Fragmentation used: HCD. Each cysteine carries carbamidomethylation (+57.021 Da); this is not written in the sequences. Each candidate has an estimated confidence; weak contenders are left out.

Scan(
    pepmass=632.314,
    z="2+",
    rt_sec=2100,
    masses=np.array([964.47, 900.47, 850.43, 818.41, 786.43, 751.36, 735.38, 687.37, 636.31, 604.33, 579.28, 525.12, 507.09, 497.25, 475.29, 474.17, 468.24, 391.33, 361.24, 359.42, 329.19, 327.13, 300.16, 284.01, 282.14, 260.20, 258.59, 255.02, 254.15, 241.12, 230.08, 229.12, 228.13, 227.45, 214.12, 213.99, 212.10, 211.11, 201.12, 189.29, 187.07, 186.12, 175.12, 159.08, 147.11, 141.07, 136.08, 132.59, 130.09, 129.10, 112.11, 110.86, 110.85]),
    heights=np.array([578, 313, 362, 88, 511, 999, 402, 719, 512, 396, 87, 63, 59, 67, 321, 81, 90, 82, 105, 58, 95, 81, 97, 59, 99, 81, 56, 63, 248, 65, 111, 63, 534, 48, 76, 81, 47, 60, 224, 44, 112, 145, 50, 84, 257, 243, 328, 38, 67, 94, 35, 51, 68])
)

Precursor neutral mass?
From (m/z − 1.00728) × 2 we get 1262.613 Da.

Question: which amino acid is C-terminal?
K, lysine.

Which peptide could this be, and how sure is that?
1. ADINVM[Oxidation]ENTIK (0.99)

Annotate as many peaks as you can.
y1-H2O 129.10
y1-NH3 130.09
y1 147.11
a2 159.08
b2 187.07
y2 260.20
b3-H2O 282.14
b3 300.16
y3 361.24
y4 475.29
y5 604.33
y6-CH4SO 687.37
y6 751.36
y7-CH4SO 786.43
y7 850.43
y8-CH4SO 900.47
y8 964.47

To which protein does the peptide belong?
Zinc finger C4H2 domain-containing protein (ZC4H2, Q9NQZ6), residues 71 to 81.

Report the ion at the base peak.
The ion observed at m/z 751.36 is y6. It represents the last 6 residues (MENTIK), charge 1+.